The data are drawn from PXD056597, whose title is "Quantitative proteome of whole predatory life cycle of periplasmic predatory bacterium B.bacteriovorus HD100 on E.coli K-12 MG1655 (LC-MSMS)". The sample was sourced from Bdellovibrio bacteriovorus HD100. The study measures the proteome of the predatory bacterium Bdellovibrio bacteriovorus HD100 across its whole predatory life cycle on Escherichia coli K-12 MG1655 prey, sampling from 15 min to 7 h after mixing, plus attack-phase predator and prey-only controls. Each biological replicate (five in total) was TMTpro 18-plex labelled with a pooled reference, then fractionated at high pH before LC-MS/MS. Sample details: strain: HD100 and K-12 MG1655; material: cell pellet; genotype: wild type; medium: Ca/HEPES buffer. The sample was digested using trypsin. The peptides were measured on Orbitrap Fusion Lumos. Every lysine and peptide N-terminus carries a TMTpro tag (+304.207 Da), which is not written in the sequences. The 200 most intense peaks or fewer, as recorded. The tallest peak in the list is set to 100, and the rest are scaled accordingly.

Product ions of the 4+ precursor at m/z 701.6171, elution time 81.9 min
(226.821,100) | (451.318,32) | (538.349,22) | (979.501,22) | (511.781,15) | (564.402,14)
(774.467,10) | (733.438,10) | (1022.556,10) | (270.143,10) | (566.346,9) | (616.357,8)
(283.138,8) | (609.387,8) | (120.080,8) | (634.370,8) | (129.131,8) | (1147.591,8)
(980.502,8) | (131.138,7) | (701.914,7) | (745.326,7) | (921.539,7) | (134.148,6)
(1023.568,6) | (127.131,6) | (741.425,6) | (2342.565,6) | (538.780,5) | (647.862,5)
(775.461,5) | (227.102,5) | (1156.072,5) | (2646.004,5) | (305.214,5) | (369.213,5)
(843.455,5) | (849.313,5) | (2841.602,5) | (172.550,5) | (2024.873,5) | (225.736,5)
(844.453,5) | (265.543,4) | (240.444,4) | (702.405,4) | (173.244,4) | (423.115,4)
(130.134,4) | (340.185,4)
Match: VETVMDPAFSESAIPGQMASK - 0.90
Modifications: only the fixed ones
Chemical formula: C110[13C]14H201N25[15N]4O39S2
Monoisotopic mass: 2802.4429 Da
Cleavages seen: 8 of 20
Source protein: DUF4242 domain-containing protein (Bd2348, Q6MKP0)
Protein positions: 80-100
Neutral mass: 2802.439 Da
Assignments:
451.318,y1+
538.349,y2+
979.501,b6+
511.781,y7++
733.438,b4+
1022.556,y7+
616.357,b3-H2O+
283.138,int(PGQ)
609.387,y3+
120.080,F immonium
634.370,b3+
129.131,tag reporter
1147.591,b8+
980.502,b6+ isotope
131.138,tag reporter
134.148,tag reporter
1023.568,y7+ isotope
127.131,tag reporter
305.214,intact tag
369.213,int(SAIP)
130.134,tag reporter